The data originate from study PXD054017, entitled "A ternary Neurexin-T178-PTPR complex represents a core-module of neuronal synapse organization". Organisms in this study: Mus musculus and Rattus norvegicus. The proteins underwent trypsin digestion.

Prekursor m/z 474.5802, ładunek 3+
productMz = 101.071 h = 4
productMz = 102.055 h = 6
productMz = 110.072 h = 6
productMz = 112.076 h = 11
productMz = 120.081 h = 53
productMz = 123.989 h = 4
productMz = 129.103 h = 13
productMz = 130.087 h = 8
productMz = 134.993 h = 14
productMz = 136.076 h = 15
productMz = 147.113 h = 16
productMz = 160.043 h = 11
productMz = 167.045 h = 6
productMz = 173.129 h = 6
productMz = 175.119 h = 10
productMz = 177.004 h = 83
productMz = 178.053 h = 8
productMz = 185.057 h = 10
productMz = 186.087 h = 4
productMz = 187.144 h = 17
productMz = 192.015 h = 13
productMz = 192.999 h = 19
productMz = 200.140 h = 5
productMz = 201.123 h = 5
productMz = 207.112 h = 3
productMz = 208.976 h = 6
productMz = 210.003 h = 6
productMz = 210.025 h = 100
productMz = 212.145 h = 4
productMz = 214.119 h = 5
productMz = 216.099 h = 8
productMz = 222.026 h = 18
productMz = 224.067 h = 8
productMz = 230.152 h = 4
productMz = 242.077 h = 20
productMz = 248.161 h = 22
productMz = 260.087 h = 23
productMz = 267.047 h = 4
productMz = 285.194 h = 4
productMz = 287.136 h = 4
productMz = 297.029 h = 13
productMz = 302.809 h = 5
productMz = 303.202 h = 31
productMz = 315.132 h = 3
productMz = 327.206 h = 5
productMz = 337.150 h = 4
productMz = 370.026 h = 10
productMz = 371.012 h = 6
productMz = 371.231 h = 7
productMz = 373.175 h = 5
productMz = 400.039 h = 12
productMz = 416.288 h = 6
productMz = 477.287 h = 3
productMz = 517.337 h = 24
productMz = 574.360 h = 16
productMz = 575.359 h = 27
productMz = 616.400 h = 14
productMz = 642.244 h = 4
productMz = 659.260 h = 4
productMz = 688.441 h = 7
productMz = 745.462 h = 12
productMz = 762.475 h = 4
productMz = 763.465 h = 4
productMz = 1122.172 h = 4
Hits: {"TNAENEFVTIK[+27.9949]K": "probable, 90%"}
Mods: formylation on K11
Chemical formula: C62H100N16O22
Theoretical neutral mass: 1420.7198 Da
Mass error: -0.7 ppm
Intensity explained: 27%
Cleavages seen: 8 of 11
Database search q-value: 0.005
Peak identities:
  147.113 y1
  303.202 y2
  416.288 y3
  517.337 y4
  616.400 y5
  763.465 y6
  216.099 b2
  287.136 b3
  659.260 b6
  129.103 y1-18
  130.087 y1-17
  285.194 y2-18
  745.462 y6-18
  642.244 b6-17
  315.132 internal NAE
  371.231 internal TIK[+27.9949]
  102.055 immonium E
  120.081 immonium F